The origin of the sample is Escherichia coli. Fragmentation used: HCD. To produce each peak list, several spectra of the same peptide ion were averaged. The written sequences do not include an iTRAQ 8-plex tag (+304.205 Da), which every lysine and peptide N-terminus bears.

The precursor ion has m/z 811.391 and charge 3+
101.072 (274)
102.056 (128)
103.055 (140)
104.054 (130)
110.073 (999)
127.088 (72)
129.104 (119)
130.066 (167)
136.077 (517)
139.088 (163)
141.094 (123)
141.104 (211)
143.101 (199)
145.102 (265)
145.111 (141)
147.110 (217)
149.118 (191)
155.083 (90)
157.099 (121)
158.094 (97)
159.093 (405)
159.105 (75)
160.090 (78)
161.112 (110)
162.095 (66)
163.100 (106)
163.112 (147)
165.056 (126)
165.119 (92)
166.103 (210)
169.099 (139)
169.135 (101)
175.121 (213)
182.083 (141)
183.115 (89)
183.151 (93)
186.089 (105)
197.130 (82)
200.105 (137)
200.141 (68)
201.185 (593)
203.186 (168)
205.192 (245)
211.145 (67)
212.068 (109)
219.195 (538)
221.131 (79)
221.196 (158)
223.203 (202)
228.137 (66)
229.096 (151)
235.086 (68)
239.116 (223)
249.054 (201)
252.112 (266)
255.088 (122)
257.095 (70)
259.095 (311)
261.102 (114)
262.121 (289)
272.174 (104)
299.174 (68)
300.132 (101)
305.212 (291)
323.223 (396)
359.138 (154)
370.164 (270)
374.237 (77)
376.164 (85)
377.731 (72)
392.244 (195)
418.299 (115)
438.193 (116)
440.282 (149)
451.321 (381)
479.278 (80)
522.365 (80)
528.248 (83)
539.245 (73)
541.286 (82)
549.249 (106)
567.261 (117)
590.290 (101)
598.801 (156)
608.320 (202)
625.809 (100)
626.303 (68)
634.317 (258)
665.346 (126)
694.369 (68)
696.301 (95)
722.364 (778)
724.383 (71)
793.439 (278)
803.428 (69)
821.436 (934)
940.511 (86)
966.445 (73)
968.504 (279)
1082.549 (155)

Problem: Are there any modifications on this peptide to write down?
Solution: No modification to report.

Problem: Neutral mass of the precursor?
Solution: It comes to 2431.151 Da, via (m/z − 1.00728) × 3.

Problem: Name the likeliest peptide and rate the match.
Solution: SSEGGVFNNAAQVWNHTFY
Reliability: 0.99
Other contenders: none found

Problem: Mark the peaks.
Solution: 182.083 [y1]; 567.261 [y4]; 966.445 [y7]; 392.244 [b1]; 479.278 [b2]; 608.320 [b3]; 665.346 [b4]; 722.364 [b5]; 821.436 [b6]; 968.504 [b7]; 1082.549 [b8]; 549.249 [y4-18]; 539.245 [y8-17^2+]; 803.428 [b6-18]; 694.369 [a5]; 793.439 [a6]; 940.511 [a7]; 299.174 [AQV internal]; 300.132 [NNA internal]; 376.164 [FNN internal]; 438.193 [WNH internal]; 101.072 [imm(Q)]; 102.056 [imm(E)]; 110.073 [imm(H)]; 136.077 [imm(Y)]; 159.093 [imm(W)]; 305.212 [cleaved tag]

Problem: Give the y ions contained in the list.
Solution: y1, y4 and y7.

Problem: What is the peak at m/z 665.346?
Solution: That's b4 at m/z 665.346, in other words the first 4 residues (SSEG), charge 1+.

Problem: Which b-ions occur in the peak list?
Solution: b1, b2, b3, b4, b5, b6, b7 and b8.